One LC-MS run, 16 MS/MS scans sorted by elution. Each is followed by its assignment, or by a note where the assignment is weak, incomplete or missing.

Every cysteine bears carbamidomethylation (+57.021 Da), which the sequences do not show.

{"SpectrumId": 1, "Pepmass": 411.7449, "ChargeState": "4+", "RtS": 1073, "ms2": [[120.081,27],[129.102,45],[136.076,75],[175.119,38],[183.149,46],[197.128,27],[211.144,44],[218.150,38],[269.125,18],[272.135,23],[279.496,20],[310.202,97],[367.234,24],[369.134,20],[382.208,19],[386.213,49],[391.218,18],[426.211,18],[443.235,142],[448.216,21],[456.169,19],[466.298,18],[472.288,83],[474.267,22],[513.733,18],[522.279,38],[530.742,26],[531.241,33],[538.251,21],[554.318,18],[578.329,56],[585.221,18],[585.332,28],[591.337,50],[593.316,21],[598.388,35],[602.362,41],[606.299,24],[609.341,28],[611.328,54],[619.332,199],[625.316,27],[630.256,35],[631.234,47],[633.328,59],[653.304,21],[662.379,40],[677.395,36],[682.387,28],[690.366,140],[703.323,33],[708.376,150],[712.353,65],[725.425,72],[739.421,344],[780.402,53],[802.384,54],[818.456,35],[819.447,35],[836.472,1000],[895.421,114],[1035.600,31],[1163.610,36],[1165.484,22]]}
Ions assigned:
y2 +AK	218.150
y5 +RVE	602.362
y6 +H	739.421
y7 +P	836.472
y7 3+	279.496
y10 2+ +GTI	554.318
b2 +VP	197.128
b5 +LVG	466.298
y1-H2O	129.102
y5-NH3	585.332
y7-H2O	818.456
y7-NH3	819.447
y12-H2O 2+	609.341
b8-H2O	677.395
b12-NH3 2+	591.337
int(PL-CO)	183.149
int(PL)	211.144
int(PLVG)	367.234
int(PHR)	391.218
int(HRVE)	522.279
int(PHRVE)	619.332
int(PHRVEA)	690.366
Candidate peptides:
- VPLVGAGTIPHRVEAK | 90%
Molecular formula: C74H126N22O20; Precursor neutral mass: 1642.950 Da

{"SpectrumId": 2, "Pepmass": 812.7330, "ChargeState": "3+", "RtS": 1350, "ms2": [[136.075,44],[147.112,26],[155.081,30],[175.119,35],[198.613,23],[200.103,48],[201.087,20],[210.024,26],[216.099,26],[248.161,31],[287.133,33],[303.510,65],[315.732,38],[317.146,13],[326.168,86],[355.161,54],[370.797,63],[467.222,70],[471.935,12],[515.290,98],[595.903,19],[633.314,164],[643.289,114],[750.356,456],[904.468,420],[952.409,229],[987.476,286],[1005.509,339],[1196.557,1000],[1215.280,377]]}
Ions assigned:
y1 +K	147.112
y2 +T	248.161
y5 +QEQ	633.314
y8 +GTL	904.468
y9 +T	1005.509
b3 +GAA	200.103
int(ASG)	216.099
int(GTQ)	287.133
int(SAAS)	317.146
Candidate peptides:
- GAAESTASAASGALGTQTGTLQEQTK | 60%
Precursor neutral mass: 2435.177 Da

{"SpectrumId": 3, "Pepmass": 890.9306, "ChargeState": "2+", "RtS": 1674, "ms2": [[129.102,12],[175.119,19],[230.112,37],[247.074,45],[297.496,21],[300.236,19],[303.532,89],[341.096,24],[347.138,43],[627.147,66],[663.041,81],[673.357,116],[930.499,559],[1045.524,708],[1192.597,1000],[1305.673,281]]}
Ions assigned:
y1 +R	175.119
y5	673.357
y7 +KE	930.499
y8 +D	1045.524
y9 +F	1192.597
y10 +L	1305.673
b2 +MD	247.074
int(TQ)	230.112
Candidate peptides:
- MDTQLFDKEEQLQR | 99%
Molecular formula: C75H121N21O27S; Precursor neutral mass: 1779.847 Da

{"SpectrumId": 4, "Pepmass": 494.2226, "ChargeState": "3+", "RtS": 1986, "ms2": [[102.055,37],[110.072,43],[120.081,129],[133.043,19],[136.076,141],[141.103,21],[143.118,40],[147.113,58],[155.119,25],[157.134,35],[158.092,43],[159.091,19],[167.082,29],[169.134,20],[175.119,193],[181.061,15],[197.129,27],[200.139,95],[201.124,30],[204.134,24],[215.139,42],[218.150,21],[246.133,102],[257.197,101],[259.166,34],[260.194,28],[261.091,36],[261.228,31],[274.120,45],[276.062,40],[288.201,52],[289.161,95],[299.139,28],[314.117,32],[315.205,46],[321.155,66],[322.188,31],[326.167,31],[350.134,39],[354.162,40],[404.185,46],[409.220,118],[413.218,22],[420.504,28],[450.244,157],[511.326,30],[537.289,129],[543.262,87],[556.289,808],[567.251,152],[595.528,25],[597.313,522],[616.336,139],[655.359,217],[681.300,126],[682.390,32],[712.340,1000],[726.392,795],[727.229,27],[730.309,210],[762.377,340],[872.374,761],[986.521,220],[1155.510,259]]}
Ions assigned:
y1 +R	175.119
y2 +N	289.161
y3 +D	404.185
y4 +Y	567.251
y5 +Y	730.309
y1-NH3	158.092
b3-H2O	274.120
immonium F	120.081
immonium C(cam)	133.043
immonium Y	136.076
Candidate peptides:
- FGSVSCLYYDNR | 90%
Molecular formula: C65H93N17O21S; Precursor neutral mass: 1479.646 Da

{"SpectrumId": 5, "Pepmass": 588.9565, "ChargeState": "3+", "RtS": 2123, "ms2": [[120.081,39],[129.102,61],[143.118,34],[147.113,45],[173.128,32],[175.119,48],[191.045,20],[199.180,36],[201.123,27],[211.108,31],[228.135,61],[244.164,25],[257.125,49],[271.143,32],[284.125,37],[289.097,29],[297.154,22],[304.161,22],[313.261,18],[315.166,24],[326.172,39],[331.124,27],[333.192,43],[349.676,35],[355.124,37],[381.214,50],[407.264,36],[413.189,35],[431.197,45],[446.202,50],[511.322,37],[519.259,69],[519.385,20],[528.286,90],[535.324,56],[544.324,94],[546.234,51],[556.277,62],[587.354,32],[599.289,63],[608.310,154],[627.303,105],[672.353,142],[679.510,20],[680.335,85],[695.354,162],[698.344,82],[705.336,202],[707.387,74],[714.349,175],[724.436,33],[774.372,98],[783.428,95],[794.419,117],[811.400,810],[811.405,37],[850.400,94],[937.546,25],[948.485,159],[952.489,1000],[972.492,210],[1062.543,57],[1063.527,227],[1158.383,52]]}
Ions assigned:
y1 +K	147.113
y3 +SF	381.214
y4 +F	528.286
y6 +GE	714.349
y7 +P	811.400
b7	556.277
b8 +A	627.303
b9 +A	698.344
y1-H2O	129.102
b9-H2O	680.335
a2	143.118
int(AAN)	257.125
int(PGE)	284.125
int(PGEF)	431.197
immonium F	120.081
Candidate peptides:
- VAEGGAAAAAANPGEFSFK | 90%
Molecular formula: C78H117N21O26; Precursor neutral mass: 1763.848 Da

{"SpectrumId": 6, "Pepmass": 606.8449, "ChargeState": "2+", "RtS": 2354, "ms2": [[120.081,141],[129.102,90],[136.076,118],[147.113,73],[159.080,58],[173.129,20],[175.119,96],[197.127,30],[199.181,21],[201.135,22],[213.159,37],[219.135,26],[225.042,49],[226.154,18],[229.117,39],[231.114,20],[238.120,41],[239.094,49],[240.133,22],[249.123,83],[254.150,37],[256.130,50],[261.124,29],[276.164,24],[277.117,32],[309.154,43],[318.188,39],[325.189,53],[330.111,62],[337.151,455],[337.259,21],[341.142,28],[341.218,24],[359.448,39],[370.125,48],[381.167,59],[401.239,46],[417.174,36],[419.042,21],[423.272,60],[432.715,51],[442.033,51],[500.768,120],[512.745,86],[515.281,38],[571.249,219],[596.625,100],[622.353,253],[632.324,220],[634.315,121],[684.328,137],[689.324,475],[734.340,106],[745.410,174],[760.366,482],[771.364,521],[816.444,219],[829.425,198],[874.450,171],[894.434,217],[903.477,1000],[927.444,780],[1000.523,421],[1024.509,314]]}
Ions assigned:
y1 +K	147.113
y6	632.324
y7 +L	745.410
y8 +A	816.444
y9 +S	903.477
y10 +P	1000.523
y10 2+	500.768
b2 +LV	213.159
y1-H2O	129.102
int(PSA-H2O)	238.120
int(PSA)	256.130
Candidate peptides:
- LVPSALGDALEK | 99%
Molecular formula: C54H93N13O18; Precursor neutral mass: 1211.675 Da

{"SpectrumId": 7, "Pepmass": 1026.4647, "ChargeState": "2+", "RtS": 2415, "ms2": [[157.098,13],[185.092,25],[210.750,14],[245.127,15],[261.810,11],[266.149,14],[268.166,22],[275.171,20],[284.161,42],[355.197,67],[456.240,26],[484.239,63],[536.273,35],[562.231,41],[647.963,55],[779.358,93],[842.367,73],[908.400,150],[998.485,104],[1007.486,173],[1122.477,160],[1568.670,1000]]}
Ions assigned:
y3 +GAK	275.171
y8	779.358
y9 +E	908.400
y11 +DV	1122.477
y15	1568.670
b2 +SP	185.092
b3 +V	284.161
b4 +A	355.197
b5 +E	484.239
b3-H2O	266.149
a2	157.098
int(PF)	245.127
int(PVA)	268.166
int(PFAMD)	562.231
Candidate peptides:
- SPVAEPFAMDVESQSSDGAK | 90%
Molecular formula: C86H134N22O34S; Precursor neutral mass: 2050.915 Da

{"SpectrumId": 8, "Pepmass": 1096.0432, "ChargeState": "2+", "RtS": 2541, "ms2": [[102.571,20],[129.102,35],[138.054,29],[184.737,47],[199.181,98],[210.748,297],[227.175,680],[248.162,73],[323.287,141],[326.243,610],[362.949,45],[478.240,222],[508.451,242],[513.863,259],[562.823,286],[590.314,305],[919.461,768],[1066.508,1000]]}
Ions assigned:
y2 +TK	248.162
y5 +LDN	590.314
y8 +NNT	919.461
y9 +F	1066.508
b2 +IL	227.175
b3 +V	326.243
y1-H2O	129.102
a2	199.181
Candidate peptides:
- ILVMPSNQQNFNNTLDNTK | 90%
Molecular formula: C93H151N27O32S; Precursor neutral mass: 2190.072 Da

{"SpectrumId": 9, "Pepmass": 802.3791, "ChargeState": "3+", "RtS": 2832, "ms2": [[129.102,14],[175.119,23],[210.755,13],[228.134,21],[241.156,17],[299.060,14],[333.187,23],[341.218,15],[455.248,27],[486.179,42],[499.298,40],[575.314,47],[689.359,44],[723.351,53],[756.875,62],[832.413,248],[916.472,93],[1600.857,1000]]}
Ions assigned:
y1 +R	175.119
y3 +GT	333.187
y5 +EL	575.314
y7 +EQ	832.413
b2 +VQ	228.134
b3 +L	341.218
Candidate peptides:
- VQLAEAEAGTDCSQLEQELGTR | 90%
Molecular formula: C97H161N29O40S; Precursor neutral mass: 2404.115 Da

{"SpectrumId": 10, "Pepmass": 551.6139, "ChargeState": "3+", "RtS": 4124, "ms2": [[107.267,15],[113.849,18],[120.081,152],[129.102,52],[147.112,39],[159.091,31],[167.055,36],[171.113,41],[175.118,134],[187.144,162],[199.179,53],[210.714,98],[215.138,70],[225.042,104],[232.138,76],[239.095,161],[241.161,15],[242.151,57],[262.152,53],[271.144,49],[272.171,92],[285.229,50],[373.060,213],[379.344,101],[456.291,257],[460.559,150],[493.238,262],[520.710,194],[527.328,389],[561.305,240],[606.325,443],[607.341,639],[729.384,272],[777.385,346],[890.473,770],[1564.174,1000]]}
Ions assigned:
y1 +R	175.118
y4 +PLA	456.291
y5 +A	527.328
y7 +SD	729.384
b2 +GL	171.113
b3 +A	242.151
b6 +TAF	561.305
immonium F	120.081
Candidate peptides:
- GLATAFFTDSDAPLAR | 90%
Molecular formula: C74H113N19O24; Precursor neutral mass: 1651.820 Da

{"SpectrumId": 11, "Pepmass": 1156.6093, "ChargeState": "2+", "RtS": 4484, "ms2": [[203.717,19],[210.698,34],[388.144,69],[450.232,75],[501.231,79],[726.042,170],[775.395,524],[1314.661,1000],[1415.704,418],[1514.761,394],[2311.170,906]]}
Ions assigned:
y13	1314.661
y14 +T	1415.704
y15 +V	1514.761
b4	388.144
b5 +I	501.231
Candidate peptides:
- SDNAIILAVTPANADLATSDALR | 60%
Precursor neutral mass: 2311.204 Da

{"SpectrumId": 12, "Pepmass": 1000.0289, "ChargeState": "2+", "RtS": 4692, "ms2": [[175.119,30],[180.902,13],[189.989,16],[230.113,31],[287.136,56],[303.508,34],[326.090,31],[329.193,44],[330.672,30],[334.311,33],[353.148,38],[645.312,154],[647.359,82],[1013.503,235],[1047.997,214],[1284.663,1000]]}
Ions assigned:
y1 +R	175.119
y3 +PG	329.193
y9	1013.503
y12 +GTI	1284.663
b2 +TQ	230.113
b3 +G	287.136
Candidate peptides:
- TQGITTLGTIYSSSLFPGR | 90%
Molecular formula: C89H143N23O29; Precursor neutral mass: 1998.043 Da

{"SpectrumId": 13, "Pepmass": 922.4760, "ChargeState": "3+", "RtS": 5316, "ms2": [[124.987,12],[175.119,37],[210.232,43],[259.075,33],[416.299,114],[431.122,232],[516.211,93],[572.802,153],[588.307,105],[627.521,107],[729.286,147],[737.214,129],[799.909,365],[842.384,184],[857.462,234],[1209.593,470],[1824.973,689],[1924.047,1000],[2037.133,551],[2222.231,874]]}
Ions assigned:
y1 +R	175.119
y3 +IK	416.299
y9 2+	572.802
y13 2+	799.909
y15 +LL	1824.973
y16 +V	1924.047
y17 +I	2037.133
y19 +GQ	2222.231
b2 +(pyro)-QM(ox)	259.075
b4 +GD	431.122
b7 +LGQ	729.286
Candidate peptides:
- (pyro)-QM(ox)GDLGQIVLLPELDIRNDDDIKR | 90%
Molecular formula: C118H197N33O41S; Precursor neutral mass: 2764.406 Da

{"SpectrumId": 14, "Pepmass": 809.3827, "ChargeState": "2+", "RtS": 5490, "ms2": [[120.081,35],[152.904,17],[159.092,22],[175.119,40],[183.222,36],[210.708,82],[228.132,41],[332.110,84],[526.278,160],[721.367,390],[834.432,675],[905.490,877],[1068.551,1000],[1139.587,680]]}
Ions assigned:
y1 +R	175.119
y6	721.367
y8 +AI	905.490
y9 +Y	1068.551
y10 +A	1139.587
b3 +SED	332.110
immonium F	120.081
Candidate peptides:
- SEDFAYAIMSNLTR | 90%
Molecular formula: C70H108N18O24S; Precursor neutral mass: 1616.751 Da

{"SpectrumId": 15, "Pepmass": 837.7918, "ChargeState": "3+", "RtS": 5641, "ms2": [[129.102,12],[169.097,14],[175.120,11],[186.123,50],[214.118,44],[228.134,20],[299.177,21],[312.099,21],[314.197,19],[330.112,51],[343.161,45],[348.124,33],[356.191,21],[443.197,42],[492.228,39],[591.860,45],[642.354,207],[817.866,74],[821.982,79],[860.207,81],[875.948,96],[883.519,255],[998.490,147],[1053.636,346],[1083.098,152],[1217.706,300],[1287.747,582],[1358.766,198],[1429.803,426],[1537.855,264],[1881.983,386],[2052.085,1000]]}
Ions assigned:
y1 +R	175.120
y5	642.354
y7 +IK	883.519
y9 +GI	1053.636
y11 +AY	1287.747
y12 +A	1358.766
y13 +A	1429.803
y15 2+ +NV	821.982
b2 +NV	214.118
b3 +E	343.161
a2	186.123
int(LN)	228.134
int(NVAA)	356.191
Candidate peptides:
- NVEAAEAALNVAAAYGIIKPEQLR | 90%
Molecular formula: C111H183N31O35; Precursor neutral mass: 2510.354 Da

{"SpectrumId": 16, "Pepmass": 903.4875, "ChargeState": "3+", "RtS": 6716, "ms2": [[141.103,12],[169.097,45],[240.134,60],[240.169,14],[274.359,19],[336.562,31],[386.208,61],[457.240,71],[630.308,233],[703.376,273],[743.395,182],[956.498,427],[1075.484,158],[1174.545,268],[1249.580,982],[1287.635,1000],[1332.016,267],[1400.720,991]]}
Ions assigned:
y6	630.308
y7 +I	743.395
y10 +GGV	956.498
b6	703.376
b9 +PCD	1075.484
b10 +V	1174.545
b11 +L	1287.635
b12 +I	1400.720
int(PA-CO)	141.103
int(PA)	169.097
int(PAA)	240.134
Candidate peptides:
- (pyro)-QDILLHPCDVLIPAAIGGVIGPEEAK | 90%
Molecular formula: C122H198N30O37S; Precursor neutral mass: 2707.441 Da

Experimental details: The sample was taken from Chlamydomonas reinhardtii. Experimental condition: material: cells, membrane-enriched pellet; treatment: UV-B; time: 16 h; medium: High Salt Medium. The protein sample was treated with trypsin for digestion. Acquisition was done on Q Exactive HF.